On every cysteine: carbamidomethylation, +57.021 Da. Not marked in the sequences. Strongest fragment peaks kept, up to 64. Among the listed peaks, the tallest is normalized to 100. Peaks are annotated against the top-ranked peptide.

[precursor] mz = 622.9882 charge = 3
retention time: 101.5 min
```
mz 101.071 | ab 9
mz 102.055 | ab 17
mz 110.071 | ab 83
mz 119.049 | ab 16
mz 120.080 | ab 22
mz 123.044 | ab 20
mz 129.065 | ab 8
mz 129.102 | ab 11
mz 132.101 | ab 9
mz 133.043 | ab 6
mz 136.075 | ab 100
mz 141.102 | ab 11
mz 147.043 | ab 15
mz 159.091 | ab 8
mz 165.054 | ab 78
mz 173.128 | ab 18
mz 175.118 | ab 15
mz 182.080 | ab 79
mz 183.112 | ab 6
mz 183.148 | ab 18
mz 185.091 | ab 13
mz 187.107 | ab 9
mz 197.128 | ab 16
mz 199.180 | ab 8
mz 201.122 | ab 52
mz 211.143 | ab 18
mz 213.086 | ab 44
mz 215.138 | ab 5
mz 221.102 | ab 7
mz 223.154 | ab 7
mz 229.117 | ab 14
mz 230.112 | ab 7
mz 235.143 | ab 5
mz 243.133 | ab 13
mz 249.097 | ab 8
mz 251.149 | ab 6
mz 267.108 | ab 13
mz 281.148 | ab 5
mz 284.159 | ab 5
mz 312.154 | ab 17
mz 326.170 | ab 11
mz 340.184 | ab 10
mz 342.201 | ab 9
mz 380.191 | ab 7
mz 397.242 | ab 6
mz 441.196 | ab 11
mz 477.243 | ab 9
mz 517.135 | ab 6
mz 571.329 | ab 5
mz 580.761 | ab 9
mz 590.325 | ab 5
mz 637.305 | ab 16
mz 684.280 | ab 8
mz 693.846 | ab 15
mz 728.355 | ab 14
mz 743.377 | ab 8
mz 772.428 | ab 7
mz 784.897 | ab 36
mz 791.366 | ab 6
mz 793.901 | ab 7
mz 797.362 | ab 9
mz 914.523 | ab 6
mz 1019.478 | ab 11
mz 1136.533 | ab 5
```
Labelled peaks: Imm-E 102.055; Imm-H 110.071; Imm-Y 136.075; y1 182.080; a2 183.148; b2 211.143; y2 281.148; PDV internal 312.154; b3 326.170; EPI internal 340.184; IEH internal 380.191; PDVE internal 441.196; PIEH internal 477.243; PIEHL internal 590.325; b11 2+ 637.305; PDVENE internal 684.280; b12 2+ 693.846; b13 2+ 743.377; b14-H2O 2+ 784.897; b14 2+ 793.901; b7 797.362; b10 1136.533
Best candidate: IPDVENEPIEHLVTVY
Match probability: 0.99
Mods: none | Chemical formula: C85H131N19O28 | Theoretical neutral mass: 1865.9411 Da | Intensity explained: 47% | Bond coverage: 9 of 15 | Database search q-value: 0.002 | Protein: Bm8240 (Bm8240, A0A1I9G8U9) | Residues: 746-761 | Observed mass: 1865.943 Da

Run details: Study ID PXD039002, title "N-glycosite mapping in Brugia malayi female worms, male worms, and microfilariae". Material from Brugia malayi was analysed. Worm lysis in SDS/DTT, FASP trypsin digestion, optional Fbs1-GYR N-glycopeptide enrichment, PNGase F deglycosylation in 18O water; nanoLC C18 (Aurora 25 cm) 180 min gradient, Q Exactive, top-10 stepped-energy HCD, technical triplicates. Conditions of this sample: material: microfilariae; time: microfilariae; treatment: PNGase F deglycosylation in 18O water; extract: total tryptic peptides (no enrichment). Peptides were produced with trypsin as the protease. The mass spectrometer used was Q Exactive, with HCD as the fragmentation method.